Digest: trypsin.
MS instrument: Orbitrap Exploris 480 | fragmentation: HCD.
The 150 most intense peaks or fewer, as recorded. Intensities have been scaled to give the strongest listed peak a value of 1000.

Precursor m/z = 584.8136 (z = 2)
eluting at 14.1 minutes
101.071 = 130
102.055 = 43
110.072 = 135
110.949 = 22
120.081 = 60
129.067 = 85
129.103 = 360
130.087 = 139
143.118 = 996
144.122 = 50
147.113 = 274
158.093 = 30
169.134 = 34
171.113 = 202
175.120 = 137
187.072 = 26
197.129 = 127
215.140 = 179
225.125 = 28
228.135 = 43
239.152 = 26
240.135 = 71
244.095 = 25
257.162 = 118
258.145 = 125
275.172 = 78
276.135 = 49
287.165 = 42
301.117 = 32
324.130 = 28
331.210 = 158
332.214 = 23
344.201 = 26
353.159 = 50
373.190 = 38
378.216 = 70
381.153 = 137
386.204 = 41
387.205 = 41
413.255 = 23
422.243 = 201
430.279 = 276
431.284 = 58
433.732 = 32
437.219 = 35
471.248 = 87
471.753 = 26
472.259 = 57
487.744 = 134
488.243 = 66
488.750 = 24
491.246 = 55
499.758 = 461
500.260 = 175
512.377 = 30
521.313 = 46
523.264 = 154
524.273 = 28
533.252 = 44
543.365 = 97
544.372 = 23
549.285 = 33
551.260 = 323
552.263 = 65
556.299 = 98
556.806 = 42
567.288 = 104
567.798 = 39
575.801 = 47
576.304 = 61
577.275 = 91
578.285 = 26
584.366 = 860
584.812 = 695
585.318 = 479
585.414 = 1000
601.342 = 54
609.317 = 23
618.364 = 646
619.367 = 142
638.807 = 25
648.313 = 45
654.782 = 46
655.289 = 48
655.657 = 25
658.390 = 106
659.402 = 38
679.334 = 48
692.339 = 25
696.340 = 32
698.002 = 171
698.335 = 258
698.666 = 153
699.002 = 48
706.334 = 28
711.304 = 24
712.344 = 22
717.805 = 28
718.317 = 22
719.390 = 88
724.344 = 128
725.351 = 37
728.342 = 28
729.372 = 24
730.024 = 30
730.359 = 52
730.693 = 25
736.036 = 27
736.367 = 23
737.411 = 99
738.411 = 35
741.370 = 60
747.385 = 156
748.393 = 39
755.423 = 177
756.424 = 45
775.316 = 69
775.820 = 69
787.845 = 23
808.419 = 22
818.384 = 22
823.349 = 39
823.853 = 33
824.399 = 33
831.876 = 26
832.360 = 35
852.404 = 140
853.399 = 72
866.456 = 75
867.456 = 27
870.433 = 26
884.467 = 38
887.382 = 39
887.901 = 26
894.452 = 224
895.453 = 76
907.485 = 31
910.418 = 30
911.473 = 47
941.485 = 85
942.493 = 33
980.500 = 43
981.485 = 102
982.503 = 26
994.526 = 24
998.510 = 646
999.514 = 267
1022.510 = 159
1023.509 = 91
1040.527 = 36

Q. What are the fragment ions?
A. 147.113 y1 +K, 275.172 y2 +Q, 422.243 y3 +F, 521.313 y4 +V, 618.364 y5 +P, 755.423 y6 +H, 378.216 y6^2, 884.467 y7 +E, 941.485 y8 +G, 471.248 y8^2, 998.510 y9 +G, 499.758 y9^2, 556.299 y10^2 +I, 171.113 b2 +GI, 228.135 b3 +G, 551.260 b6 +GEH, 276.135 b6^2, 648.313 b7 +P, 747.385 b8 +V, 894.452 b9 +F, 1022.510 b10 +Q, 129.103 y1-H2O, 130.087 y1-NH3, 257.162 y2-H2O, 258.145 y2-NH3, 601.342 y5-NH3, 866.456 y7-H2O, 433.732 y7-H2O^2, 980.500 y9-H2O, 981.485 y9-NH3, 491.246 y9-NH3^2, 533.252 b6-H2O, 729.372 b8-H2O, 143.118 a2, 523.264 a6, 719.390 a8, 575.801 p-H2O^2, 576.304 p-NH3^2, 584.812 p^2, 169.134 internal PV-CO, 187.072 internal GE, 197.129 internal PV, 244.095 internal GGE, 324.130 internal GEH, 344.201 internal PVF, 381.153 internal GGEH, 472.259 internal PVFQ, 101.071 Imm-Q, 102.055 Imm-E, 110.072 Imm-H, 120.081 Imm-F, 144.122 a2 iso1, 471.753 y8^2 iso1, 500.260 y9^2 iso1, 552.263 b6 iso1, 585.318 p^2 iso1, 619.367 y5 iso1, 748.393 b8 iso1, 756.424 y6 iso1, 867.456 y7-H2O iso1, 895.453 b9 iso1, 942.493 y8 iso1, 999.514 y9 iso1, 1023.509 b10 iso1

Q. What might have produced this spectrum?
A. GIGGEHPVFQK
Posterior probability: 0.99
Not ruled out: none

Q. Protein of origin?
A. Vitamin B12-dependent ribonucleotide reductase (DVU_3379, Q725P5, Nitratidesulfovibrio vulgaris), residues 705 to 715.

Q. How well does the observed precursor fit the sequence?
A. Calculation gives m/z 584.8091, hence an error of +7.7 ppm.

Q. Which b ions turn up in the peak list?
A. b2, b3, b6, b7, b8, b9 and b10.